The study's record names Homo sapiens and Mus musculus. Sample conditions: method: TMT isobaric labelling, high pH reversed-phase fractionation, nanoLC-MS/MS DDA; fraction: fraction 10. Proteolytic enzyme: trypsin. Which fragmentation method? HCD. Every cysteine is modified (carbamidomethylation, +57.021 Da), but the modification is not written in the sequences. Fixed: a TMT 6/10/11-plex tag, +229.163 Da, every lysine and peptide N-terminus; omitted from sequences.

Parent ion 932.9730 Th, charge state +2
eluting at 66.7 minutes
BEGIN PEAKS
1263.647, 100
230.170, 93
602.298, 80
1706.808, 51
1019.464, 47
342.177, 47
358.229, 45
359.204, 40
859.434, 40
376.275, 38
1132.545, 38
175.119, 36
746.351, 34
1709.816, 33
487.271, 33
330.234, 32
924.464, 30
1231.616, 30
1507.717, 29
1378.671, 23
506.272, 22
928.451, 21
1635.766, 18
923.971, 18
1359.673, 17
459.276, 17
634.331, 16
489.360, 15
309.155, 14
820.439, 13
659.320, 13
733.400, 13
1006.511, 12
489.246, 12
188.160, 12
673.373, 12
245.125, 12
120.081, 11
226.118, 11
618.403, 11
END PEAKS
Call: QEDGSLCLVQFPSR
Match confidence: near certain
Not ruled out: none
Modifications: only the fixed ones
Calculated mass: 1863.9352 Da
Mass error: -2.0 ppm
Explained intensity: 79%
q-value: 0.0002
Neutral mass: 1863.931 Da
Order not fixed by the main ion series: P12-S13
Matched peaks:
175.119 → y1+ +R
359.204 → y3+ +PS
506.272 → y4+ +F
634.331 → y5+ +Q
733.400 → y6+ +V
1006.511 → y8+ +CL
1263.647 → y11+ +GSL
1378.671 → y12+ +D
1507.717 → y13+ +E
358.229 → b1+ +Q
487.271 → b2+ +E
602.298 → b3+ +D
659.320 → b4+ +G
746.351 → b5+ +S
859.434 → b6+ +L
1019.464 → b7+ +C
1132.545 → b8+ +L
1231.616 → b9+ +V
1359.673 → b10+ +Q
245.125 → y2-NH3+
342.177 → y3-NH3+
489.246 → y4-NH3+
330.234 → a1+
459.276 → a2+
923.971 → p-H2O++
924.464 → p-NH3++
120.081 → immonium F
230.170 → intact tag